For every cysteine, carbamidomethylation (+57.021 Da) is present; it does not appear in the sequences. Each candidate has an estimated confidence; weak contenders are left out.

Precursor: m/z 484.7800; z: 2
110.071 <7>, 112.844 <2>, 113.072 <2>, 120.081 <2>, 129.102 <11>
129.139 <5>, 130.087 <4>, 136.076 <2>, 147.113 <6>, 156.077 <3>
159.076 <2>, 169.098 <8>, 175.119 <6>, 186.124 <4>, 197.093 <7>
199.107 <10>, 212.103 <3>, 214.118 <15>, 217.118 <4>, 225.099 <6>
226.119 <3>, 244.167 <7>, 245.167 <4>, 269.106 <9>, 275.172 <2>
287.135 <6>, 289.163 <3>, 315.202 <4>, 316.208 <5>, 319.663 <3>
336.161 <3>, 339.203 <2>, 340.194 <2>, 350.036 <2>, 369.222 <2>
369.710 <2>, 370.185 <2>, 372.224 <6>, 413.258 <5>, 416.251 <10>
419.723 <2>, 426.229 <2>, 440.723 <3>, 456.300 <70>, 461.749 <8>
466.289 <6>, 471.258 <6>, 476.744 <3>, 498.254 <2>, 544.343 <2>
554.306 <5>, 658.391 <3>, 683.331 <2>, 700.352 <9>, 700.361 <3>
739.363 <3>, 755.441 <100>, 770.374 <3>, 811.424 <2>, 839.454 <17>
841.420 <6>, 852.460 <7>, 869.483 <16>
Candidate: VNPNKPATK
Certainty: 0.99
Next best: nothing close
Modifications: none; Molecular formula: C42H73N13O13; Mass error: +0.4 ppm; Matched intensity: 40%; Backbone bonds with an ion: 6 of 8; Cleavage: one end was not made by the enzyme; Residues the ladder does not order: P6-T8
Identified fragments: [(147.11, "y1"), (416.25, "y4"), (544.34, "y5"), (658.39, "y6"), (755.44, "y7"), (869.48, "y8"), (214.12, "b2"), (129.10, "y1-H2O"), (130.09, "y1-NH3"), (369.22, "y7-H2O(2+)"), (369.71, "y7-NH3(2+)"), (852.46, "y8-NH3"), (197.09, "b2-NH3"), (186.12, "a2")]

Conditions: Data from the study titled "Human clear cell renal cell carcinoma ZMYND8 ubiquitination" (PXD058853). Taxonomy: Homo sapiens. Proteins were proteolysed with trypsin. Acquisition instrument: LTQ Orbitrap Elite. Fragments with a clear isotope pattern were recalculated as singly charged ions.